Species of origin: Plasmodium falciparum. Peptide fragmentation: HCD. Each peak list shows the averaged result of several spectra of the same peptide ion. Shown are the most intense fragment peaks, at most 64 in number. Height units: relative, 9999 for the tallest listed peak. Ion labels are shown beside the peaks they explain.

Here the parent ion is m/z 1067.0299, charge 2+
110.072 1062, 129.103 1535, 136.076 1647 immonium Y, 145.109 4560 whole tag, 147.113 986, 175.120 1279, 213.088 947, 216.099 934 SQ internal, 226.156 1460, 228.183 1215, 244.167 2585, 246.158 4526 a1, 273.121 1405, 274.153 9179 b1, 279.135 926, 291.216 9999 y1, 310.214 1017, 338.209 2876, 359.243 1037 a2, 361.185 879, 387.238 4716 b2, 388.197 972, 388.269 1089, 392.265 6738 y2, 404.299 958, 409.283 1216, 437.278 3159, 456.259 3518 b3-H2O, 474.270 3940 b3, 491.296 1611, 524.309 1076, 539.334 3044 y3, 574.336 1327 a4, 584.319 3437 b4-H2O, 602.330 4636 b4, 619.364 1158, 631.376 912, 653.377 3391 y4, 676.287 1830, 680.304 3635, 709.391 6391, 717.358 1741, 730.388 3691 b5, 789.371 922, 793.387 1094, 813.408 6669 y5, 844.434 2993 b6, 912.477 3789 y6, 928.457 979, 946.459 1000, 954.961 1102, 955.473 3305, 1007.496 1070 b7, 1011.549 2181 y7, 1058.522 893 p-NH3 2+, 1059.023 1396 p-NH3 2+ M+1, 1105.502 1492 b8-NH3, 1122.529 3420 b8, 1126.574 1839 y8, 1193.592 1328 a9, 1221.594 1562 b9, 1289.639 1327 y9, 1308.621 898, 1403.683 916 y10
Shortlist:
1) [iTRAQ4plex]-ELSQQNYDVVC[Carbamidomethyl]NFTK[iTRAQ4plex]: near certain
Mods: an iTRAQ 4-plex tag on the N-terminus, carbamidomethylation on C11 and an iTRAQ 4-plex tag on K15 | Residues the ladder does not order: none